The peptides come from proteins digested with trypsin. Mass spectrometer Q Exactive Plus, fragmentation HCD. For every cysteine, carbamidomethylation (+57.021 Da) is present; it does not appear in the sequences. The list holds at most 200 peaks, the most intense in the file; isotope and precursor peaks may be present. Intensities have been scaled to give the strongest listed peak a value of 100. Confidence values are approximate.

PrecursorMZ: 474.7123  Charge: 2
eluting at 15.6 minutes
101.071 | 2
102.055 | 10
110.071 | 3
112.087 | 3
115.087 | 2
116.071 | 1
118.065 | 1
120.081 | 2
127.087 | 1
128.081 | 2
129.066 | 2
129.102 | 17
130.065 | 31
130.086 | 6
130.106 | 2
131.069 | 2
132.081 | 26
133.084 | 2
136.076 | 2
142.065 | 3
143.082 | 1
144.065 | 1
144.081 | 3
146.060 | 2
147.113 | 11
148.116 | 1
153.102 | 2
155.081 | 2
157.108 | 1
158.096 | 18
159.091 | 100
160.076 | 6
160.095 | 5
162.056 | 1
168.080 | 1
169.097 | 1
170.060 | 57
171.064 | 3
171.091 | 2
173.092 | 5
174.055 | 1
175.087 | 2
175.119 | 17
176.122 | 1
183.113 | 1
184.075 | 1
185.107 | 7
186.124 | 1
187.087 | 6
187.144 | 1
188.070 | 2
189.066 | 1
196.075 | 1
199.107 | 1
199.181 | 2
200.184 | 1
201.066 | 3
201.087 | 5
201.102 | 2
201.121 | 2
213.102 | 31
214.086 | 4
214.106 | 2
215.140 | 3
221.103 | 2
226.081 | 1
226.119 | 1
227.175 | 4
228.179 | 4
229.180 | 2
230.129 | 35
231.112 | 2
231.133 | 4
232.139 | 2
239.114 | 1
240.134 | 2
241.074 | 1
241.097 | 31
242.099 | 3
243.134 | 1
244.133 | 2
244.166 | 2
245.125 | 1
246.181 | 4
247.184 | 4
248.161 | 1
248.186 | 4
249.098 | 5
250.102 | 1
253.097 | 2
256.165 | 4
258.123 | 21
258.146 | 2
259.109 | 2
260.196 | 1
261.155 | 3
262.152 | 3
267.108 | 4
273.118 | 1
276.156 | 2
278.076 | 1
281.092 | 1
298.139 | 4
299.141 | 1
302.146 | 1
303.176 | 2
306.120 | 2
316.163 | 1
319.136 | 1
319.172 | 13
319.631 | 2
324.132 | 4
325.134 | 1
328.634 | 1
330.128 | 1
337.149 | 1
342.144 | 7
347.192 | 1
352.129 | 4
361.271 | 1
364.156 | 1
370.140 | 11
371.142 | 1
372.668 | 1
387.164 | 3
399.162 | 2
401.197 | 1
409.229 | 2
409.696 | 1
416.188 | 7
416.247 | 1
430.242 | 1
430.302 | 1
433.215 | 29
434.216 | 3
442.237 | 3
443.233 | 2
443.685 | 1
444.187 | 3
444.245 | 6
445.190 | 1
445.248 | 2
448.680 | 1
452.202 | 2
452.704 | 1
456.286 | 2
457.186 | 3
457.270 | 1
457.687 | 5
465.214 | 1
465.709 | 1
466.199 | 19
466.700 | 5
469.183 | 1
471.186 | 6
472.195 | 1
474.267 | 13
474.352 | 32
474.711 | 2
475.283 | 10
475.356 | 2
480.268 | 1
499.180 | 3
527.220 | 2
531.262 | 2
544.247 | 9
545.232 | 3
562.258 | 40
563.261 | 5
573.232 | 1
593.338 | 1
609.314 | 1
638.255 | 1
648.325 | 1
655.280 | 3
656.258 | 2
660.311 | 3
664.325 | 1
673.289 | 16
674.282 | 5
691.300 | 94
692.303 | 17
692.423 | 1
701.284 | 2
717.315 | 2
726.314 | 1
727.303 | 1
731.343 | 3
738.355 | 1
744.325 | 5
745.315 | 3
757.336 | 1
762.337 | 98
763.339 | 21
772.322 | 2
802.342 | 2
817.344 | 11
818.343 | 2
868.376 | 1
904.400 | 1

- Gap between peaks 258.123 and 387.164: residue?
  Measured gap 129.041 versus residue mass 129.043: a match to glutamate (E).

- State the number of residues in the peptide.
  8 residues.

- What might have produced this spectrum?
  WAEENGSR - 99%

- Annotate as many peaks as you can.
  Imm-W	159.091
y7	762.337
y6	691.300
y5	562.258
a2	230.129
y4	433.215
b2	258.123
y7+i	763.339
precursor-NH3²⁺	466.199
y1	175.119
y6+i	692.303
y6-H2O	673.289
y3	319.172
Imm-E	102.055
y5-H2O	544.247
y4-NH3	416.188
y5+i	563.261
Imm-W+i	160.095
AE-CO internal	173.092
AE internal	201.087
precursor-NH3²⁺+i	466.700
y7-H2O	744.325
a2+i	231.133
y5-NH3	545.232
y7-NH3	745.315
b3	387.164
Imm-R-NH3	112.087
y4+i	434.216
y2	262.152
precursor²⁺	474.711
y2-NH3	245.125
y3-NH3	302.146
precursor-H2O²⁺	465.709
y7-H2O²⁺	372.668
y6-H2O²⁺	337.149
y1+i	176.122
AEE internal	330.128
y1-H2O	157.108
y5-NH3²⁺	273.118